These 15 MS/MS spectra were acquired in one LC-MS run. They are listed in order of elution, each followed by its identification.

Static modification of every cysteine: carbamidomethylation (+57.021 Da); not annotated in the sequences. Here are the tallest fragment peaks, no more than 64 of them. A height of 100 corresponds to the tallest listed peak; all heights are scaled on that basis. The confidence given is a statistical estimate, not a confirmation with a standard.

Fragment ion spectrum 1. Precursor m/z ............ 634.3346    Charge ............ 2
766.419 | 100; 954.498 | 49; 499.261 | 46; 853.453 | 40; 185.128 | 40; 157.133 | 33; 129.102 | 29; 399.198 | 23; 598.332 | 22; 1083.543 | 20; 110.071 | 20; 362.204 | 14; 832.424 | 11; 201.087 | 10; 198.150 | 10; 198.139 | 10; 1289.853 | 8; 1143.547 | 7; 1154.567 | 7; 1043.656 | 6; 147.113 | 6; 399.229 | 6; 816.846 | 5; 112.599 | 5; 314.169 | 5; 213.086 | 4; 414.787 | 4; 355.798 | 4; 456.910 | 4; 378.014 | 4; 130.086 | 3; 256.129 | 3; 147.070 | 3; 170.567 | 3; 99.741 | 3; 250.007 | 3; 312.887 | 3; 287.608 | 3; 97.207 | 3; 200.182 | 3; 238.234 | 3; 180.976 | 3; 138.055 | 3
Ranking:
  IAETSPAVHGGTK (0.99)
Fragment ions:
766.419: y8
954.498: y10
499.261: y5
853.453: y9
185.128: b2
157.133: a2
129.102: y1-H2O
598.332: y6
1083.543: y11
110.071: imm(H)
362.204: y4
201.087: int AE
147.113: y1
314.169: b3
130.086: y1-NH3
256.129: int SPA

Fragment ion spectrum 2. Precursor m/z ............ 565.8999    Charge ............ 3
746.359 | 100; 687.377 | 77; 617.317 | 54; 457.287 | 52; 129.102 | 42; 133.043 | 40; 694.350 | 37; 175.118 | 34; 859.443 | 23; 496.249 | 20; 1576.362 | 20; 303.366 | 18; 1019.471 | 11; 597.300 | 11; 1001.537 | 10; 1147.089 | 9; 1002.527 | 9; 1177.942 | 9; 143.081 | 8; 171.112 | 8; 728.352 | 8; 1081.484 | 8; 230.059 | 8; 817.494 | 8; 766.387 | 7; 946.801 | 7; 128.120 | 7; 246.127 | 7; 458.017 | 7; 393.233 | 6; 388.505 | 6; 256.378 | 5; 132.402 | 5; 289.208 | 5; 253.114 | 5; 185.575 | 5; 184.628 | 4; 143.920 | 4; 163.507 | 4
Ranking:
  CDTEGNCIECPGKR (0.90)
Fragment ions:
746.359: y6
617.317: y5
457.287: y4
133.043: a1
175.118: y1
859.443: y7
1019.471: y8
728.352: y6-H2O
Likely interfering peptide: AAESEKNEGSPTSFSR (3+), giving b2 143.081, y4 496.249, y5 597.300, y6 694.350, y10 1081.484

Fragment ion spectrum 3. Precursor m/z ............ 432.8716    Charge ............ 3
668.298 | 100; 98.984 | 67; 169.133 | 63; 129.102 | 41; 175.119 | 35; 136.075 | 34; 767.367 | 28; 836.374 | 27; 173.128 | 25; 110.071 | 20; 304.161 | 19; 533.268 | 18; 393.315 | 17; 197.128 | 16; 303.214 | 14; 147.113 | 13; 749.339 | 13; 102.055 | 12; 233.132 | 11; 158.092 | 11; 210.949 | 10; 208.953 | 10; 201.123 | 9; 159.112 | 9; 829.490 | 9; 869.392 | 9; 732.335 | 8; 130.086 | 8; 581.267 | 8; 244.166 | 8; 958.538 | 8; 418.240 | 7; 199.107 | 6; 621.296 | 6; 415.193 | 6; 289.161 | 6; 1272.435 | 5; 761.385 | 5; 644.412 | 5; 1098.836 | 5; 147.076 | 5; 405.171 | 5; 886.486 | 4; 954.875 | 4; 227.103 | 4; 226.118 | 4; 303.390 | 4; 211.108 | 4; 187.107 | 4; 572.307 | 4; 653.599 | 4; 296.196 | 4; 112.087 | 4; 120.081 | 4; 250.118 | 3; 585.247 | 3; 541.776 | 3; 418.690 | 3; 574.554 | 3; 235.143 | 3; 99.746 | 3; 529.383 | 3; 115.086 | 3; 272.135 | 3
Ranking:
  M[+15.9949]LSLSSEDDRK (0.90)
Fragment ions:
129.102: y1-H2O
836.374: y7
533.268: y4
197.128: b2-CH4SO
303.214: y2
147.113: y1
749.339: y6
102.055: imm(E)
233.132: a2
130.086: y1-NH3
418.240: y3
112.087: imm(R-NH3)
418.690: y7++

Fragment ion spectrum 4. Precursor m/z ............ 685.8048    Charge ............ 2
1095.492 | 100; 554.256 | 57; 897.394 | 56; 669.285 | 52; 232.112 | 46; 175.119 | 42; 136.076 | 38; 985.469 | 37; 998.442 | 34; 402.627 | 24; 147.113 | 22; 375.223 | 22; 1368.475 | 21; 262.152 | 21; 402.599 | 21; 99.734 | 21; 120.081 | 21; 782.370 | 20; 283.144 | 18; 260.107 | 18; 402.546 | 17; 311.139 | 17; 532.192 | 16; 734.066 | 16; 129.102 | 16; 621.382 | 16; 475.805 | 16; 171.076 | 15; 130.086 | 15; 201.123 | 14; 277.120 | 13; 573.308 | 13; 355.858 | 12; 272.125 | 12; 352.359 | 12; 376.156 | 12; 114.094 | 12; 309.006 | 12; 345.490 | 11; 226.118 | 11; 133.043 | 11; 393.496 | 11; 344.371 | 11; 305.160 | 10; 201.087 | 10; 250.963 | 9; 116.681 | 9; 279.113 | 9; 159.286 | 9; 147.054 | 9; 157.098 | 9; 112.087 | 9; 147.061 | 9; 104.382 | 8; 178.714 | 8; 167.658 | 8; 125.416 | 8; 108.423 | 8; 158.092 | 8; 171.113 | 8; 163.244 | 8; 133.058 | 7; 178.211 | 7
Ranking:
  TSSPTDIDYESR (0.99)
Fragment ions:
1095.492: y9
554.256: y4
897.394: y7
669.285: y5
175.119: y1
136.076: imm(Y)
998.442: y8
262.152: y2
782.370: y6
171.076: b2-H2O
272.125: int SSP
112.087: imm(R-NH3)
158.092: y1-NH3

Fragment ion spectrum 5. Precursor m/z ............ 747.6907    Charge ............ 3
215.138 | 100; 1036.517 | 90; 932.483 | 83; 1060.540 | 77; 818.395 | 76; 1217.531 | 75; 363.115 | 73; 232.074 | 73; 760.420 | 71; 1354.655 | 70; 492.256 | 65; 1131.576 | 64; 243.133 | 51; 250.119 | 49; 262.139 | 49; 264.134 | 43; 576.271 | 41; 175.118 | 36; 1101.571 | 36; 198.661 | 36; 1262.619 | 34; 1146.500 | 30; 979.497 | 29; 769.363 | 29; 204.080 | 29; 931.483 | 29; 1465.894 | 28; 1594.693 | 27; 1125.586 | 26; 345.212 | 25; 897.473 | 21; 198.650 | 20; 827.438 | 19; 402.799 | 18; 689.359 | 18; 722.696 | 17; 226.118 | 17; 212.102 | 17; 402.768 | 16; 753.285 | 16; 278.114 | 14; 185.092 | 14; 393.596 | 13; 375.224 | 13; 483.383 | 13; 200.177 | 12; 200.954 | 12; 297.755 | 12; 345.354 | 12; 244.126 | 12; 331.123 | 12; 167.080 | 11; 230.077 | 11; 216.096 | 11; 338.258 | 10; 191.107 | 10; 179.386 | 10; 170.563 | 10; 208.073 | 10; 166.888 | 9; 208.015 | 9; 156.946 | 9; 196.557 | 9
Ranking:
  LENDTTNVNDDLHGSQLIDK (0.90)
Fragment ions:
215.138: a2
760.420: y7
1354.655: y12
243.133: b2
262.139: y2
1125.586: y10
897.473: y8
375.224: y3
244.126: y2-H2O
331.123: int NDT
Likely interfering peptide: CAMAQIEIGQSER (2+), giving y1 175.118, b2 232.074, b3 363.115, y5 576.271, y6 689.359, y7 818.395, y8 931.483

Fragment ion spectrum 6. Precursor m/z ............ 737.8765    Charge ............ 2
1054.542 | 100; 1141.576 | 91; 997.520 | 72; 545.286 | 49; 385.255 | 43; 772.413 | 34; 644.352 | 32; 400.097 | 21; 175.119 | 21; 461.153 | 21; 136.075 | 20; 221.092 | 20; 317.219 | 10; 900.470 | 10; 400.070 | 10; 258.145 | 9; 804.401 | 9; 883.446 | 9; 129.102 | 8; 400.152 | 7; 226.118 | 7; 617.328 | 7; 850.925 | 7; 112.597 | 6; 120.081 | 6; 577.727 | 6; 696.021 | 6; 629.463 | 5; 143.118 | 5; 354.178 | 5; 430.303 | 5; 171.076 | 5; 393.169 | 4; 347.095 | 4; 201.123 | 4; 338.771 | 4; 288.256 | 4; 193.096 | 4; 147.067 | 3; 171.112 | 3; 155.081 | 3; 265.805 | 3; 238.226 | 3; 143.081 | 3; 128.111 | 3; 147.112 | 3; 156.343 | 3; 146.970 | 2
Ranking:
  YGLSGPQQVCPIR (0.99)
Fragment ions:
1054.542: y9
1141.576: y10
997.520: y8
545.286: y4
385.255: y3
772.413: y6
644.352: y5
175.119: y1
136.075: imm(Y)
221.092: b2
900.470: y7
258.145: int GLS
883.446: y7-NH3
226.118: int PQ
143.118: int GL-CO
354.178: int PQQ
201.123: int LS
193.096: a2
171.112: int GL
155.081: int GP

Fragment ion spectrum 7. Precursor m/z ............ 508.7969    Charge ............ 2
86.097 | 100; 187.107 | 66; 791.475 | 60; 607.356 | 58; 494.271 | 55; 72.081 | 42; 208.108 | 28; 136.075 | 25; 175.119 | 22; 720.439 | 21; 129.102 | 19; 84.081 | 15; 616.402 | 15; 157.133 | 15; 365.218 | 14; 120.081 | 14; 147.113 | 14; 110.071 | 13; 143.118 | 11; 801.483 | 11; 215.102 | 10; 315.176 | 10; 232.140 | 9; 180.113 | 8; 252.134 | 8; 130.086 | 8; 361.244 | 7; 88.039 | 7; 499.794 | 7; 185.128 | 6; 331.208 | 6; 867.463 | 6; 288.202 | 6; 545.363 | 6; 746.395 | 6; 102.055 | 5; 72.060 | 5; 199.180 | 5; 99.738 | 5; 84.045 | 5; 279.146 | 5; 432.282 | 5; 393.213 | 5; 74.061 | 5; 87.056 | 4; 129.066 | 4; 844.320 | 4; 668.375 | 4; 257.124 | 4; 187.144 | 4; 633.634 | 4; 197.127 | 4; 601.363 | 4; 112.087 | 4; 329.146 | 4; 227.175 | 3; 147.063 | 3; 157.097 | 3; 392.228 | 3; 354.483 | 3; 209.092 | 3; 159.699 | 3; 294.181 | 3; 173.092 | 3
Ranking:
  QPALLYVGR (0.99)
Fragment ions:
86.097: imm(L/I)
791.475: y7
607.356: y5
494.271: y4
72.081: imm(V)
208.108: b2-H2O
136.075: imm(Y)
175.119: y1
720.439: y6
129.102: int VG-CO
157.133: int AL-CO
232.140: y2
499.794: parent-H2O++
185.128: int AL
331.208: y3
199.180: int LL-CO
84.045: imm(Q-NH3)
279.146: b3-H2O
393.213: b4-NH3
668.375: b6-H2O
112.087: imm(R-NH3)
227.175: int LL
157.097: int VG
392.228: b4-H2O
209.092: b2-NH3

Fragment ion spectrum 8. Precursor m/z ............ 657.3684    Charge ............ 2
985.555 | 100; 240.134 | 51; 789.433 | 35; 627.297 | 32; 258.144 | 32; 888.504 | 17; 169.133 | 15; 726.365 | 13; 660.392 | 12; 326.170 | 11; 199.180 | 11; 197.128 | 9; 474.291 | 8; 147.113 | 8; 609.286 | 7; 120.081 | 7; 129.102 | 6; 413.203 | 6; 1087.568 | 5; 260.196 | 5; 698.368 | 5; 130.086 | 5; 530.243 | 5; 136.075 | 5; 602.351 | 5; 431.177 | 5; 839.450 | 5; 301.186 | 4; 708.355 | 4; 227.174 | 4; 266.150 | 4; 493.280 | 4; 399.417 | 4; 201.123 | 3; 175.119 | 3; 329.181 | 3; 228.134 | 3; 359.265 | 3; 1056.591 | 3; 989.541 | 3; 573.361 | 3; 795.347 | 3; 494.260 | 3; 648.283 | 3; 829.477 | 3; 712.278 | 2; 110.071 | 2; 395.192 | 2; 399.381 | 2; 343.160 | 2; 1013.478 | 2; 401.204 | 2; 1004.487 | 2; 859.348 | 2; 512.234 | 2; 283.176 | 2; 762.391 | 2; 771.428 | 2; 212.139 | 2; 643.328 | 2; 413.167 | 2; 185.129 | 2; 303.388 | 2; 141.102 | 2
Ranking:
  GSLAPVESVDVIK (0.99)
Fragment ions:
985.555: y9
240.134: b3-H2O
789.433: y7
627.297: int PVESVD
258.144: b3
888.504: y8
169.133: int PV-CO
660.392: y6
326.170: int PVE
197.128: int PV
474.291: y4
147.113: y1
129.102: y1-H2O
413.203: int PVES
260.196: y2
130.086: y1-NH3
431.177: int ESVD
301.186: a4
493.280: y9++
201.123: int SL
329.181: b4
359.265: y3
1056.591: y10
573.361: y5
401.204: int SVDV
771.428: y7-H2O
185.129: int LA

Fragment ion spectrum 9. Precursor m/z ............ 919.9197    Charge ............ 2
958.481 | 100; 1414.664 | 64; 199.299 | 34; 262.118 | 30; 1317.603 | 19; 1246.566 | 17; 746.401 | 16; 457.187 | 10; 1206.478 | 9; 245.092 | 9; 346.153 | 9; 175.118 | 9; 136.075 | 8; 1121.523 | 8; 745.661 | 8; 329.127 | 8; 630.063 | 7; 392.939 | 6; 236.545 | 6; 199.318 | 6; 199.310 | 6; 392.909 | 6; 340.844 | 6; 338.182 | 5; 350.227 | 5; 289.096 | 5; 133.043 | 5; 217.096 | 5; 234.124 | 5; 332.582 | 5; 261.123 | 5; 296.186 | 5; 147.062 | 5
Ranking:
  FNYPACQPDELSIER (0.99)
Fragment ions:
958.481: y8
1414.664: y12
262.118: b2
1317.603: y11
1246.566: y10
746.401: y6
457.187: int PACQ
245.092: b2-NH3
175.118: y1
136.075: imm(Y)
329.127: int PAC
289.096: int CQ
133.043: imm(C(cam))
234.124: a2
261.123: int YP

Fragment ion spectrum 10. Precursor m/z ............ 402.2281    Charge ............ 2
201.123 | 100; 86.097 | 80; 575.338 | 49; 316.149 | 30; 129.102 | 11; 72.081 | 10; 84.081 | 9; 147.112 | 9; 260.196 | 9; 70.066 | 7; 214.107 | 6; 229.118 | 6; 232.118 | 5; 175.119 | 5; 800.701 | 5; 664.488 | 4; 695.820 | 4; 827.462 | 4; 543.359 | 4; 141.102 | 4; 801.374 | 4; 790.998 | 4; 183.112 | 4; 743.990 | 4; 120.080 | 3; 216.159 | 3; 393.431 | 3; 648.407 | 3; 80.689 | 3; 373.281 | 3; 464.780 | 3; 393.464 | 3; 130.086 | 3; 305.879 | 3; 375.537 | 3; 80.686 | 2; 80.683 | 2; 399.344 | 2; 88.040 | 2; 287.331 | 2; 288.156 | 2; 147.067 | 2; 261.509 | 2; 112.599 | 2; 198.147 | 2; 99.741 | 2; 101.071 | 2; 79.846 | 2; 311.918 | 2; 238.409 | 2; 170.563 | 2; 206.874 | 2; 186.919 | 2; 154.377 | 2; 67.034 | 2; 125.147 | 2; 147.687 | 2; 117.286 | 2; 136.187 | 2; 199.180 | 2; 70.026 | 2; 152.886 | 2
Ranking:
  DLSDLIK (0.90)
Fragment ions:
201.123: a2
86.097: imm(L/I)
575.338: y5
316.149: b3
129.102: y1-H2O
84.081: imm(K-NH3)
147.112: y1
260.196: y2
229.118: b2
373.281: y3
130.086: y1-NH3
88.040: a1
288.156: a3

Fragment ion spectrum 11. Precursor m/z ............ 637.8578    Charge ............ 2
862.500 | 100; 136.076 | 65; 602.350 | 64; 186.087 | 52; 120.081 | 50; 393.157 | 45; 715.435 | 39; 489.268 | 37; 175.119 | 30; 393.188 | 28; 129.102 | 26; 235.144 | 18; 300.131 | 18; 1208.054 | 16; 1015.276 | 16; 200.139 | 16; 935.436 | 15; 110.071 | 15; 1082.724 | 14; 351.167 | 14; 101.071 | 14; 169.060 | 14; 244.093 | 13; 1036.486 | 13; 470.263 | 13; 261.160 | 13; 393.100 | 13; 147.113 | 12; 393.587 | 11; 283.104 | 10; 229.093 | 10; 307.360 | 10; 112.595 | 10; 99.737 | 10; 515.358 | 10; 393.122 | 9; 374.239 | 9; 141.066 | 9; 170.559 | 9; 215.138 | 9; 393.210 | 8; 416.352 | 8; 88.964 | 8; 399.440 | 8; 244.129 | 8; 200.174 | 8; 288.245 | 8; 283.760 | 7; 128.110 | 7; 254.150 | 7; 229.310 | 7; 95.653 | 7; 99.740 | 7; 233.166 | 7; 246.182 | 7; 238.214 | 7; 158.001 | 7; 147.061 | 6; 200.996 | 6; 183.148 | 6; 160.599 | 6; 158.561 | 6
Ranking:
  ANNLFLIDQVK (0.99)
Fragment ions:
862.500: y7
602.350: y5
186.087: b2
120.081: imm(F)
715.435: y6
489.268: y4
129.102: y1-H2O
300.131: b3
101.071: imm(Q)
169.060: b2-NH3
470.263: int LIDQ
147.113: y1
283.104: b3-NH3
374.239: y3
246.182: y2

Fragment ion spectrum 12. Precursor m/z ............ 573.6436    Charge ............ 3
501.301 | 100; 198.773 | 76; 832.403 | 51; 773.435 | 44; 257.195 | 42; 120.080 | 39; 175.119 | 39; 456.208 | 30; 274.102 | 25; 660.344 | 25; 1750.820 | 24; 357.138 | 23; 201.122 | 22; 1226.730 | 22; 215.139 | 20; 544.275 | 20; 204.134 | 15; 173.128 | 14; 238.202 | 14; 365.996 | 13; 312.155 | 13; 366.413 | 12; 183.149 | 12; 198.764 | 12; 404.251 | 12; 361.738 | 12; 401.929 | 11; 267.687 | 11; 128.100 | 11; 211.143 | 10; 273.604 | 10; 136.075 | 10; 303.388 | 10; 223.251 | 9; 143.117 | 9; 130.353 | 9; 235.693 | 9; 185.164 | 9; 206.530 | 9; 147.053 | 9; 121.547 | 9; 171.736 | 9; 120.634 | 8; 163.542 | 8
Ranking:
  IPISYTVLTDDPSLGK (0.90)
Fragment ions:
501.301: y5
832.403: y8
204.134: y2
183.149: a2
404.251: y4
211.143: b2
136.075: imm(Y)

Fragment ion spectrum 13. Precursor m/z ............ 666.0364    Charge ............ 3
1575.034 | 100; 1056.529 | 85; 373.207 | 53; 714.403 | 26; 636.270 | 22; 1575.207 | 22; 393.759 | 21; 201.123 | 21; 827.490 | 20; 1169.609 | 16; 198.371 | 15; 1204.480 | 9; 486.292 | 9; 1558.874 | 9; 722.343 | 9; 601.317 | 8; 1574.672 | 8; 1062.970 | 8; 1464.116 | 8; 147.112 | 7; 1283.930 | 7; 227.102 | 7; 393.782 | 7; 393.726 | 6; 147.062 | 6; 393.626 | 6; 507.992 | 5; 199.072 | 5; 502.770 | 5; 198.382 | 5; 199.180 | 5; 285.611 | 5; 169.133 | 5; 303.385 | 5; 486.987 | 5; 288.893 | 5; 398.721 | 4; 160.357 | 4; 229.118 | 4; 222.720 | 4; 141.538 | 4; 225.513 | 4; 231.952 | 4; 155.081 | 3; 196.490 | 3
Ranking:
  EIRPSLTGSDILLDIPEK (0.90)
Fragment ions:
1056.529: b10
373.207: y3
714.403: y6
827.490: y7
1169.609: b11
486.292: y4
601.317: y5
147.112: y1

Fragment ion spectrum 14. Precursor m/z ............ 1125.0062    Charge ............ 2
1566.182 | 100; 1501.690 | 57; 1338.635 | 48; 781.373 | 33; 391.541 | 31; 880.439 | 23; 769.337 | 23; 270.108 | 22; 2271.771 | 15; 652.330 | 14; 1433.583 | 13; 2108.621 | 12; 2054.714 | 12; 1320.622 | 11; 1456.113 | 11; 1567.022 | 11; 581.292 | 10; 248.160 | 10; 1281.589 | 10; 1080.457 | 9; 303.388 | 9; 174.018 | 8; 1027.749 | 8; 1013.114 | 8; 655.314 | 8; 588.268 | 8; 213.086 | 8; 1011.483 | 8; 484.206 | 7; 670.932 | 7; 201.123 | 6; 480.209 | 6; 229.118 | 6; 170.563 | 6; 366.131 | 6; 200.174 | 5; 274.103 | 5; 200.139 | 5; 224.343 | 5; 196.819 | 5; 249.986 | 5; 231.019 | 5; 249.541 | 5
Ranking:
  DLGPDSYYGQCLVEAGETFK (0.90)
Fragment ions:
1501.690: y13
1338.635: y12
781.373: y7
880.439: y8
270.108: int GPD
652.330: y6
1320.622: y12-H2O
581.292: y5
201.123: a2
480.209: b5-H2O
229.118: b2
366.131: int DSY

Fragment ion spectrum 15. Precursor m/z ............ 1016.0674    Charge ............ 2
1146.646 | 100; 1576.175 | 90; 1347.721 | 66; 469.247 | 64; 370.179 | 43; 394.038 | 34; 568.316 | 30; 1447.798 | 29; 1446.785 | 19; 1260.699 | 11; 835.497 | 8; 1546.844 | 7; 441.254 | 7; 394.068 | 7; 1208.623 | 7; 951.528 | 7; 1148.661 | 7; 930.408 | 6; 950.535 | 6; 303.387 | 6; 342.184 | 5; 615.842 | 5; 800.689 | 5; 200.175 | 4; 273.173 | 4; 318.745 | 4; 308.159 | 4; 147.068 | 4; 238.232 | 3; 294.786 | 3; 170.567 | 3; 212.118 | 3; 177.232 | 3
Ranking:
  CIIVVVSNPVDILTYVAR (0.90)
Fragment ions:
1146.646: y10
1347.721: y12
1447.798: y13 isotope
1446.785: y13
1260.699: y11
835.497: y7
950.535: y8

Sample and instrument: The sample material stems from Schistosoma mansoni. Digestion enzyme: trypsin. Acquisition was done on Q Exactive HF.